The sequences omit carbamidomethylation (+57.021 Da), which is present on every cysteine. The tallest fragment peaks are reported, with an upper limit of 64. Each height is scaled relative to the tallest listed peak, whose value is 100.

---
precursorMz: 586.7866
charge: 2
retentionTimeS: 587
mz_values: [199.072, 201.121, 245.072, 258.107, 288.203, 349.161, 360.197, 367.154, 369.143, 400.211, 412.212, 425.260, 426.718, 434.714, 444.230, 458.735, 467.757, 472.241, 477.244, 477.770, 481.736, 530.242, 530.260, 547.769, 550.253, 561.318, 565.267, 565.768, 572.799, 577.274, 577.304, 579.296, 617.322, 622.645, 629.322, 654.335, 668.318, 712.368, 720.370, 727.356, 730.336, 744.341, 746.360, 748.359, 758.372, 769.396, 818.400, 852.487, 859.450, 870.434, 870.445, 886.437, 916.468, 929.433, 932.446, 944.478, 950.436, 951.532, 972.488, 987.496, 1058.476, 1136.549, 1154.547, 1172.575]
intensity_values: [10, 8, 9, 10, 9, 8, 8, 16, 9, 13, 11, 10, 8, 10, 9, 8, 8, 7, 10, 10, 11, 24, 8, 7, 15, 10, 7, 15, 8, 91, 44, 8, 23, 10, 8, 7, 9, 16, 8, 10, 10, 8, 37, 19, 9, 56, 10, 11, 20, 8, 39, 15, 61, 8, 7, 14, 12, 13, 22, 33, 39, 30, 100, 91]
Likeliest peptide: NSTTGTGEHLR
Probability: 85%
Close rivals: another sequence or form, probability 15%
Modified residues: none
Explained intensity: 12%
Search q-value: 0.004
Species: Mus musculus
Measured neutral mass: 1171.559 Da
Specificity: one end was not made by the enzyme
Residues whose order the peaks leave open: N1-T3, T6-E8, L10-R11
Annotation: 288.203 (y2 +LR), 425.260 (y3 +H), 712.368 (y6 +TGE), 769.396 (y7 +G), 870.445 (y8 +T), 426.718 (y8-H2O++), 477.244 (y9-H2O++)

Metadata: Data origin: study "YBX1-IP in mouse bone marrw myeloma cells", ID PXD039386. Species sampled: Mus musculus. Enzyme: trypsin. The spectra come from Q Exactive HF, and fragmentation was by CID.